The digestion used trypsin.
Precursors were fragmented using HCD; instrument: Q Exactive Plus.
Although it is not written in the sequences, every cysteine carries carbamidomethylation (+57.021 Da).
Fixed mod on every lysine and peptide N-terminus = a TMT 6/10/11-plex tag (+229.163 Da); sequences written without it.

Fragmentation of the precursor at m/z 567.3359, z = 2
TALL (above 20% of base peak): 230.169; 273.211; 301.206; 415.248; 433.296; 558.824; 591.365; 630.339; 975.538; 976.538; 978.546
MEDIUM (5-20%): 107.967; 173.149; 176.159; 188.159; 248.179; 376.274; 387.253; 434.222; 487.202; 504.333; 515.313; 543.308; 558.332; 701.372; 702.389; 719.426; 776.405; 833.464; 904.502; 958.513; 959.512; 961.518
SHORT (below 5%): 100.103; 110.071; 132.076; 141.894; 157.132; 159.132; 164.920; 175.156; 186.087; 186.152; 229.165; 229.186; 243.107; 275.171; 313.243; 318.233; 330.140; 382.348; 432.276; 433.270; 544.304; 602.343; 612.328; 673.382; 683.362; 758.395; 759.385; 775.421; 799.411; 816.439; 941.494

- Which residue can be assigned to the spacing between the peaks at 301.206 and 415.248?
  The gap is 114.042, which matches asparagine (N), residue mass 114.043.

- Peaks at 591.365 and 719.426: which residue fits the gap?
  The separation is 128.061, consistent with glutamine (Q) at residue mass 128.059.

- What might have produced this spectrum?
  ANQSAGK
Confidence in the match: 99%

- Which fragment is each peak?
  230.169 (cleaved tag) | 243.107 (int. NQ) | 273.211 (a1) | 301.206 (b1) | 330.140 (int. NQS) | 376.274 (y1) | 387.253 (a2) | 415.248 (b2) | 433.296 (y2) | 504.333 (y3) | 515.313 (a3) | 543.308 (b3) | 558.332 (p-H2O++) | 558.824 (p-NH3++) | 591.365 (y4) | 602.343 (a4) | 612.328 (b4-H2O) | 630.339 (b4) | 673.382 (a5) | 683.362 (b5-H2O) | 701.372 (b5) | 702.389 (y5-NH3) | 719.426 (y5) | 758.395 (b6) | 816.439 (y6-NH3) | 833.464 (y6)

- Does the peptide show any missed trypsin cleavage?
  No missed cleavages.

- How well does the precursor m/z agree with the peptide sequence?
  That is an error of -3.0 ppm, since the calculated m/z is 567.3376.

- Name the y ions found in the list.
  y1, y2, y3, y4, y5 and y6.

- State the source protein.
  tRNA (guanine(6)-N(2))-methyltransferase THUMP3 (Thumpd3, P97770), residues 151 to 157.